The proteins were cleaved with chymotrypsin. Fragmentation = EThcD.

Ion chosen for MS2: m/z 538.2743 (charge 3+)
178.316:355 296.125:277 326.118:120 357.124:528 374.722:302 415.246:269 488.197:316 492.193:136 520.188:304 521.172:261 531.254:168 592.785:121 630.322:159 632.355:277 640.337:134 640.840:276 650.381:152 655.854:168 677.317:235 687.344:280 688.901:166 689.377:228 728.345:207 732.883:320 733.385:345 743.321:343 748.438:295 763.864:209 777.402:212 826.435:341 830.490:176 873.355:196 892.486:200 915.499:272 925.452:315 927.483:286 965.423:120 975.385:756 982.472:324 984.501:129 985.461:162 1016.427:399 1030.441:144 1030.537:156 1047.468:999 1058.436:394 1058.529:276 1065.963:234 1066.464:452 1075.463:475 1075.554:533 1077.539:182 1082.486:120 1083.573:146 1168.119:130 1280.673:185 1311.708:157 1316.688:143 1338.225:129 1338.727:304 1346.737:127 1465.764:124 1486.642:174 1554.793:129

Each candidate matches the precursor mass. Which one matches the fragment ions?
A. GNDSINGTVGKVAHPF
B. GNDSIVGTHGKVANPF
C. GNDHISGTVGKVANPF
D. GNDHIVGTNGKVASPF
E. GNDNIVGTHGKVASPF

GNDNIVGTHGKVASPF, labeled E.

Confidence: 99%
Fragment matches:
c5: 531.25
c6: 630.32
z6: 632.36
c13^2: 640.84
z13^2: 655.85
c7: 687.34
z7: 689.38
c15^2: 732.88
c15^2 13C: 733.39
z8: 826.44
c9: 925.45
z9: 927.48
c10: 982.47
z10: 984.50
z11: 1083.57
c13: 1280.67
z13+H: 1311.71